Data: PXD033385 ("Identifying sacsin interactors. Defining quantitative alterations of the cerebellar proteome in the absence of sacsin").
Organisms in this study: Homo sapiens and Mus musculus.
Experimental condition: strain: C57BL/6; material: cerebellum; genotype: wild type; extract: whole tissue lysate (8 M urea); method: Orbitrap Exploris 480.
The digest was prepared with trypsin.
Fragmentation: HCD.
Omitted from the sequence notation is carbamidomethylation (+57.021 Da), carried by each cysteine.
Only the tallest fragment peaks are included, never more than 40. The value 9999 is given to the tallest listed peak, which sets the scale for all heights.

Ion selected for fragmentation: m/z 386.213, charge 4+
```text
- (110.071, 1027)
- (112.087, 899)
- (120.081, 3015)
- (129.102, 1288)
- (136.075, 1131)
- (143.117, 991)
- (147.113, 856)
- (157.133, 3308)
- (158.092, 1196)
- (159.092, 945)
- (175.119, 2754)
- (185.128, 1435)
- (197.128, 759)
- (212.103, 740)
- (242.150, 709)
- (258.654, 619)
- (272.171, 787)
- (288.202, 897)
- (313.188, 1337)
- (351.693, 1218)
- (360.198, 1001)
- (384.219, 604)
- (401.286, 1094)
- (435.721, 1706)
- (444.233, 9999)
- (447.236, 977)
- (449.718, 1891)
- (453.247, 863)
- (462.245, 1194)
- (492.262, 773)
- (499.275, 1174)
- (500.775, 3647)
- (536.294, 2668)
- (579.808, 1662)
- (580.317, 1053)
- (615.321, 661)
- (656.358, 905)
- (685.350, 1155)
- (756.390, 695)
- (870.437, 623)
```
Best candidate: ALQASALNAWRGQR
Chance of being right: 0.99
Modified residues: none
Matched intensity: 67%
Measured neutral mass: 1540.823 Da
Annotated peaks:
* 444.23 = y7²⁺
* 500.78 = y8²⁺
* 157.13 = a2
* 175.12 = y1
* 536.29 = y9²⁺
* 435.72 = y7-NH3²⁺
* 579.81 = y10²⁺
* 185.13 = b2
* 313.19 = b3
* 351.69 = y5²⁺
* 158.09 = y1-NH3
* 499.28 = y4-NH3
* 685.35 = y5-NH3
* 360.20 = y3
* 159.09 = immonium W
* 112.09 = immonium R-NH3
* 492.26 = y8-NH3²⁺
* 242.15 = int LQ
* 756.39 = y6-NH3
* 870.44 = y7-NH3
* 258.65 = y4²⁺
* 384.22 = b4